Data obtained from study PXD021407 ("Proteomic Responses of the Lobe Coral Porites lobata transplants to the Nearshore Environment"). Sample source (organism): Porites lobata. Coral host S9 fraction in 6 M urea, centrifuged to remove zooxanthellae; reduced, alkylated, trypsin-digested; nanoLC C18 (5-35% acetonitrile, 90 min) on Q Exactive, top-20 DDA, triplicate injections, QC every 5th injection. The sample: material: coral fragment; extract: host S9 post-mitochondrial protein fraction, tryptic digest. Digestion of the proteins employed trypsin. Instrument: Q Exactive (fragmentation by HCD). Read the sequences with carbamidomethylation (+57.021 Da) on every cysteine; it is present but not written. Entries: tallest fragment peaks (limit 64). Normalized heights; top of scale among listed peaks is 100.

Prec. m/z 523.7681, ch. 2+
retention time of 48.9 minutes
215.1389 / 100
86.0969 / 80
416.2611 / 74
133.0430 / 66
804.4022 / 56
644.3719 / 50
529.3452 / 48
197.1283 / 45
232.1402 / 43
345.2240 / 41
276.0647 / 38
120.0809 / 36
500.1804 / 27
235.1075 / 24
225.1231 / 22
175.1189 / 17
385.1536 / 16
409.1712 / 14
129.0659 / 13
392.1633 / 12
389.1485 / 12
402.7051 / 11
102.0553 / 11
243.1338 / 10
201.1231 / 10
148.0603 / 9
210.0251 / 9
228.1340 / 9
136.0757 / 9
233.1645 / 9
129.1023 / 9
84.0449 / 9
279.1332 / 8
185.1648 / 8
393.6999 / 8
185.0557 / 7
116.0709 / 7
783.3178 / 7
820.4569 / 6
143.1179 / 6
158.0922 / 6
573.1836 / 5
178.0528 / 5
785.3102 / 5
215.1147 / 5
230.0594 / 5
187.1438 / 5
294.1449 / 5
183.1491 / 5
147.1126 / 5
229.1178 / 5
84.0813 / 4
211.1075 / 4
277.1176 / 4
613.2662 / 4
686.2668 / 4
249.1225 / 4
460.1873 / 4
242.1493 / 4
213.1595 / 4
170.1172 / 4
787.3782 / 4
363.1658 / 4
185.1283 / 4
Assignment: EICDLALGR
Probability: 99%
PTMs: only the fixed ones
Monoisotopic mass: 1045.5226 Da
Mass error: -0.9 ppm
Matched intensity: 71%
Neutral mass: 1045.522 Da
Stretches of unproven order: E1-I2
Explained peaks: a2 = 215.1389 | Imm-L/I = 86.0969 | y4 = 416.2611 | Imm-C(cam) = 133.0430 | y7 = 804.4022 | y6 = 644.3719 | y5 = 529.3452 | y2 = 232.1402 | y3 = 345.2240 | internal CD = 276.0647 | b4-H2O = 500.1804 | b2-H2O = 225.1231 | y1 = 175.1189 | b3-H2O = 385.1536 | internal ICD = 389.1485 | y7++ = 402.7051 | a1 = 102.0553 | b2 = 243.1338 | internal DL-CO = 201.1231 | Imm-E-H2O = 84.0449 | y7-H2O++ = 393.6999 | y1-NH3 = 158.0922 | y2-NH3 = 215.1147 | internal DL = 229.1178 | b5-H2O = 613.2662 | internal CDLA = 460.1873 | internal ALG = 242.1493 | y7-NH3 = 787.3782 | internal LA = 185.1283